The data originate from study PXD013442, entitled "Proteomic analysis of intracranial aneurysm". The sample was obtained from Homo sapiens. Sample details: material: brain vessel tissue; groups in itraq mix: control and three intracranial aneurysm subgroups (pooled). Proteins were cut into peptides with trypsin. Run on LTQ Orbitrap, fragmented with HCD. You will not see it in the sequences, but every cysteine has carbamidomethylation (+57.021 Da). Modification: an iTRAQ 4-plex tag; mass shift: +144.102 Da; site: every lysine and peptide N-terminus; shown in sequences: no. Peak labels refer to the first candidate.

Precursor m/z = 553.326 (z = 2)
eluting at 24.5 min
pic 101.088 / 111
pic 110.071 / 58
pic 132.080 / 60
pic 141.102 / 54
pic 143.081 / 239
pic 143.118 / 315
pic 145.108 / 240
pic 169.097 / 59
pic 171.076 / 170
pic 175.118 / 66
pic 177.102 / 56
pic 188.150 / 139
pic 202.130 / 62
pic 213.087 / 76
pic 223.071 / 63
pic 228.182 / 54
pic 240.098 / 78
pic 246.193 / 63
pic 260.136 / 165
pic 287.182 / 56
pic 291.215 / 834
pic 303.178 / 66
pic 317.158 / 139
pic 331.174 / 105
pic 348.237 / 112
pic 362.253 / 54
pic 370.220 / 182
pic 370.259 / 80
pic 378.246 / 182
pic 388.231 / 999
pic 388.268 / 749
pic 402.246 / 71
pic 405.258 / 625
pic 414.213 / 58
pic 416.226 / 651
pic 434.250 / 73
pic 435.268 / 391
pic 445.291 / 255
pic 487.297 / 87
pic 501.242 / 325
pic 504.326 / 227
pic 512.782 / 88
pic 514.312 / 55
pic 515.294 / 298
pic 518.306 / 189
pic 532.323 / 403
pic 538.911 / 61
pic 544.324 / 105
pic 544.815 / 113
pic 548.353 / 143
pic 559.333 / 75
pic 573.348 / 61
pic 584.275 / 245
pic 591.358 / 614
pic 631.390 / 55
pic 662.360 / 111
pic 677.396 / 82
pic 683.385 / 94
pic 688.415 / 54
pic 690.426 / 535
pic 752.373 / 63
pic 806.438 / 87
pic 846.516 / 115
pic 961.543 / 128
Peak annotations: 291.215 (y1 +K), 405.258 (y2 +N), 504.326 (y3 +V), 591.358 (y4 +S), 690.426 (y5 +V), 846.516 (y7 +GV), 260.136 (b1 +D), 317.158 (b2 +G), 416.226 (b3 +V), 515.294 (b4 +V), 487.297 (y3-NH3), 573.348 (y4-H2O), 683.385 (b6-H2O), 388.231 (a3), 544.324 (precursor-H2O++), 544.815 (precursor-NH3++), 145.108 (cleaved tag)
ID: DGVVSVNK [confident]
Modified residues: only the fixed ones | Molecular formula: C42[13C]6H84N12[15N]2O15 | Share of listed intensity explained: 48% | Bonds covered: 7 of 7 | Protein match: Nidogen-2 (NID2, Q14112) | Residues: 1336-1343 | Neutral mass: 1104.637 Da